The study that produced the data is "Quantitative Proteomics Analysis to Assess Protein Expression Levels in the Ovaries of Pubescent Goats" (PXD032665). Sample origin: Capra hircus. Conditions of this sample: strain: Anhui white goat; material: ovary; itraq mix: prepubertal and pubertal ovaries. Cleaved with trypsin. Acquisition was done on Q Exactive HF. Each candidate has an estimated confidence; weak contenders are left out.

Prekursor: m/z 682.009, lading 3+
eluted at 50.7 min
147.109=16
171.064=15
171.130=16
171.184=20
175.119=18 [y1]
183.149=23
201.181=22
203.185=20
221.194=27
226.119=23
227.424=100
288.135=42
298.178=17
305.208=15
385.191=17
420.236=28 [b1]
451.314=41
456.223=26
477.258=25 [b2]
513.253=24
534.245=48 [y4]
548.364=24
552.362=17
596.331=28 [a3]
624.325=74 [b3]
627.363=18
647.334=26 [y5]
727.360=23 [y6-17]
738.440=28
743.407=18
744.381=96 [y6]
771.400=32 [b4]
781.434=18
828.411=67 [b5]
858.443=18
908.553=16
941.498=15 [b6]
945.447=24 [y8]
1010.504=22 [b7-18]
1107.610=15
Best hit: [iTRAQ8plex]-DGFFGLSASNPLGC[Propionamide]QR
How sure: 70%
Observed mass: 2043.005 Da